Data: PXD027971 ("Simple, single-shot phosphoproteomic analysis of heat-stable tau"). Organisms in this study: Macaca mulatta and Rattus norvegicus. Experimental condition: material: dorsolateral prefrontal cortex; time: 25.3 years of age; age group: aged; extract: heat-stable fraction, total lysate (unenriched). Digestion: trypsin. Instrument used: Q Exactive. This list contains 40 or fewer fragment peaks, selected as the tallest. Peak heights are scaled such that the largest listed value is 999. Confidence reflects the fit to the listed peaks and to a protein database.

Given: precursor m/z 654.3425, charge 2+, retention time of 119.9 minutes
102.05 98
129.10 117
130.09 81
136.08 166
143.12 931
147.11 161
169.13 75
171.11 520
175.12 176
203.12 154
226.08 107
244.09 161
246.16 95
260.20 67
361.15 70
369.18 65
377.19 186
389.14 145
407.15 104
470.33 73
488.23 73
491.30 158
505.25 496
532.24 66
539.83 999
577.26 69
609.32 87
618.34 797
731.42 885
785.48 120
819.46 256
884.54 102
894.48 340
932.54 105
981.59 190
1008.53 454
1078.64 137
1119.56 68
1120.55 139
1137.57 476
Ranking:
* AVENYLIQMAR [99%]
Chemical formula: C57H94N16O17S; Calculated mass: 1306.6704 Da; Share of listed intensity explained: 68%; Bond coverage: 9 of 10; Precursor neutral mass: 1306.670 Da; Order taken from the database: A1-V2
Fragment assignments: immonium E (102.05) | immonium Y (136.08) | a2 (143.12) | b2 (171.11) | y1 (175.12) | int EN-H2O (226.08) | int EN (244.09) | y2 (246.16) | y3 (377.19) | int ENY-H2O (389.14) | int ENY (407.15) | y4-NH3 (488.23) | y4 (505.25) | b5 (577.26) | y5 (618.34) | y6 (731.42) | y7 (894.48) | y8 (1008.53) | y9-H2O (1119.56) | y9-NH3 (1120.55) | y9 (1137.57)
Probably mixed in: MVPPVEVSPLIK [z=2] - y1 (147.11) | y2 (260.20) | y4 (470.33) | y7 (785.48) | y8 (884.54) | y9 (981.59) | y10 (1078.64)